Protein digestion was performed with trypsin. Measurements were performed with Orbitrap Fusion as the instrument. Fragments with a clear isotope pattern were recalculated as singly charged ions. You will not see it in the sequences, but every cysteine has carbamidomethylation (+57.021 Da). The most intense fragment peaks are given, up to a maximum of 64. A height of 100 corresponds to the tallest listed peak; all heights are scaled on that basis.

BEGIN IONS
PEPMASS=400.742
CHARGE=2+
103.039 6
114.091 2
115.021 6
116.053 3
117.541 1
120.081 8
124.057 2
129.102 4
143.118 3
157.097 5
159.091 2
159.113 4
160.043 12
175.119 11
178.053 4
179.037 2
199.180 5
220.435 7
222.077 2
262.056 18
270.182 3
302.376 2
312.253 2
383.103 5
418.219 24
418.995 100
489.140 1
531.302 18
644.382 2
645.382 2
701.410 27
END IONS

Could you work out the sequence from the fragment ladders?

Since the precursor at m/z 400.742 has charge 2+, its neutral mass is 799.469 Da.

Reading from the C-terminal end, the y series starts at water plus a proton (19.018):
y1 175.119: +156.101 = R
y3 418.219: +243.100 = tentatively D + Q, or E + N, or G + W, order unknown
y4 531.302: +113.083 = L/I
y5 644.382: +113.080 = L/I
y6 701.410: +57.028 = G
Between the last y ion and the whole peptide (MH+): 99.07 = V

Start at 1.007 (a proton) and follow the b series from the N-terminus:
b? 157.097: +156.090 = tentatively R, or G + V, order unknown
b? 270.182: +113.085 = L/I

Combined: VGLL[243.100 Da]R. These steps give only the mass of each gap. Any L could be I.

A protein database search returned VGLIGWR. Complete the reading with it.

- GW: calculated 243.101, observed 243.100
Its calculated mass is 799.470 Da, and the precursor gives 799.469.

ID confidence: 0.99
Interpreted peaks: 175.119 y1, 418.219 y3, 531.302 y4, 644.382 y5, 701.410 y6, 157.097 b2, 270.182 b3, 129.102 a2, 159.091 imm(W)